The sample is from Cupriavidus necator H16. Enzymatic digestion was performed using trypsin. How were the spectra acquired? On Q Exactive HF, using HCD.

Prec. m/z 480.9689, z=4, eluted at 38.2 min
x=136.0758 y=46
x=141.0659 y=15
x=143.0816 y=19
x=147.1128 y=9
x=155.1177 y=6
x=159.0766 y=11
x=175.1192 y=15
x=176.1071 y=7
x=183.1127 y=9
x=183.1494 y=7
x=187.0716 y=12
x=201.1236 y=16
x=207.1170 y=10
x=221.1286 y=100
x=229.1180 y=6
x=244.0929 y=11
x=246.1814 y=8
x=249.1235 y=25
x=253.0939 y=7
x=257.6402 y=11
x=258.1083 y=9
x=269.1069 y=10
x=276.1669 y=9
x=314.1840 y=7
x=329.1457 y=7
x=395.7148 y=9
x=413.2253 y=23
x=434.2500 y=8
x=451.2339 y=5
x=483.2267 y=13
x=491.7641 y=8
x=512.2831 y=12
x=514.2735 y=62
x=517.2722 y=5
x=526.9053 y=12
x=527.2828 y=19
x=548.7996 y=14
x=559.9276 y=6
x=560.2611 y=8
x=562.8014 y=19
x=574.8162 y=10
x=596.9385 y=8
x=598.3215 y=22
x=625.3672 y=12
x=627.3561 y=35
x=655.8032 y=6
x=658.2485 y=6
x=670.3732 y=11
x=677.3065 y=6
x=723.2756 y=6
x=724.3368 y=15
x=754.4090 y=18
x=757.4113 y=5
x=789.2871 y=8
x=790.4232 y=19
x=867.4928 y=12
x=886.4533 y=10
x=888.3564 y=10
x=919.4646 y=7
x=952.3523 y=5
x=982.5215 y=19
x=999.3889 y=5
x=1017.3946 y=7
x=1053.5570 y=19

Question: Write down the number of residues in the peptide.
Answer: Number of residues: 16.

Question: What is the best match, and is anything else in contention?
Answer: GGEVMHDEFEYLTHTR
Certainty: 99%
Also possible: none in contention

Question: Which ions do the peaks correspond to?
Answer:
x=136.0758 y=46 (Y immonium)
x=141.0659 y=15 (none)
x=143.0816 y=19 (none)
x=147.1128 y=9 (none)
x=155.1177 y=6 (none)
x=159.0766 y=11 (none)
x=175.1192 y=15 (y1)
x=176.1071 y=7 (none)
x=183.1127 y=9 (none)
x=183.1494 y=7 (none)
x=187.0716 y=12 (none)
x=201.1236 y=16 (none)
x=207.1170 y=10 (y3^2+)
x=221.1286 y=100 (none)
x=229.1180 y=6 (none)
x=244.0929 y=11 (b3)
x=246.1814 y=8 (none)
x=249.1235 y=25 (none)
x=253.0939 y=7 (none)
x=257.6402 y=11 (y4^2+)
x=258.1083 y=9 (none)
x=269.1069 y=10 (none)
x=276.1669 y=9 (y2)
x=314.1840 y=7 (y5^2+)
x=329.1457 y=7 (none)
x=395.7148 y=9 (y6^2+)
x=413.2253 y=23 (y3)
x=434.2500 y=8 (none)
x=451.2339 y=5 (y7-H2O^2+)
x=483.2267 y=13 (y11^3+)
x=491.7641 y=8 (none)
x=512.2831 y=12 (none)
x=514.2735 y=62 (y4)
x=517.2722 y=5 (none)
x=526.9053 y=12 (y12^3+)
x=527.2828 y=19 (none)
x=548.7996 y=14 (none)
x=559.9276 y=6 (y13^3+)
x=560.2611 y=8 (y13^3+ 13C)
x=562.8014 y=19 (none)
x=574.8162 y=10 (none)
x=596.9385 y=8 (none)
x=598.3215 y=22 (none)
x=625.3672 y=12 (none)
x=627.3561 y=35 (y5)
x=655.8032 y=6 (y10^2+)
x=658.2485 y=6 (none)
x=670.3732 y=11 (none)
x=677.3065 y=6 (none)
x=723.2756 y=6 (none)
x=724.3368 y=15 (y11^2+)
x=754.4090 y=18 (none)
x=757.4113 y=5 (none)
x=789.2871 y=8 (none)
x=790.4232 y=19 (y6)
x=867.4928 y=12 (none)
x=886.4533 y=10 (none)
x=888.3564 y=10 (none)
x=919.4646 y=7 (y7)
x=952.3523 y=5 (none)
x=982.5215 y=19 (none)
x=999.3889 y=5 (none)
x=1017.3946 y=7 (none)
x=1053.5570 y=19 (none)
Likely co-fragmented peptide: TFAAADLELHEVK (3+, m/z 481.92): y1 147.11, y2 246.18, b2 249.12, y4 512.28, y5 625.37, y6 754.41, y7 867.49, y8 982.52, y9 1053.56